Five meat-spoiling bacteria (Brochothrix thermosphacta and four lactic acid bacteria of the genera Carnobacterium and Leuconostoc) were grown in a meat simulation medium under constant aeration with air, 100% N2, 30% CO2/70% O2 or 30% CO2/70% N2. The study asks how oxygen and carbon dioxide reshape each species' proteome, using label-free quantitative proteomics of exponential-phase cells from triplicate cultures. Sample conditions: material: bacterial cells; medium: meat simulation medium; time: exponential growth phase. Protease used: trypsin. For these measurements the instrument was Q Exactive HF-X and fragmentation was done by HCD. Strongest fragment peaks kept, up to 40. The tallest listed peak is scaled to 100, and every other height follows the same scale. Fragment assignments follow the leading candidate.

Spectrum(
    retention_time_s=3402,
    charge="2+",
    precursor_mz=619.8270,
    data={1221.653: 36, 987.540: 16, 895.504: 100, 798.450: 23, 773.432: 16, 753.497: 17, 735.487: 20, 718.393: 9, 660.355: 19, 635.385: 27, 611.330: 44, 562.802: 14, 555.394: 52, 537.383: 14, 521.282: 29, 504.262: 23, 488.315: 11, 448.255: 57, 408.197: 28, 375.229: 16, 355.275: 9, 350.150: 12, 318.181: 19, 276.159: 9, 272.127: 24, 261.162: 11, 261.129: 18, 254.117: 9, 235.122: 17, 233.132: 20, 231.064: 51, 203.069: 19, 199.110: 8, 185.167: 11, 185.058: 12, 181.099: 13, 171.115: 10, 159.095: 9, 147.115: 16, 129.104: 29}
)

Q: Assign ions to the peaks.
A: {"147.115": "y1 +K", "276.159": "y2 +E", "375.229": "y3 +V", "488.315": "y4 +L", "635.385": "y5 +F", "798.450": "y6 +Y", "895.504": "y7 +P", "448.255": "y7^2", "231.064": "b2 +DD", "129.104": "y1-H2O", "203.069": "a2", "408.197": "internal-PYF", "521.282": "internal-LPYF"}

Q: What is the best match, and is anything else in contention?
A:
* DDLPYFLVEK, probability 99%
Probable second peptide in the scan: KLITVPTVSTTIPHDVLGVWGGGK, 4+, precursor 619.61. Ions: y4 318.181, b3 355.275, y5 504.262, b5 555.394, y7 660.355, b7 753.497, y10 987.540, y12 1221.653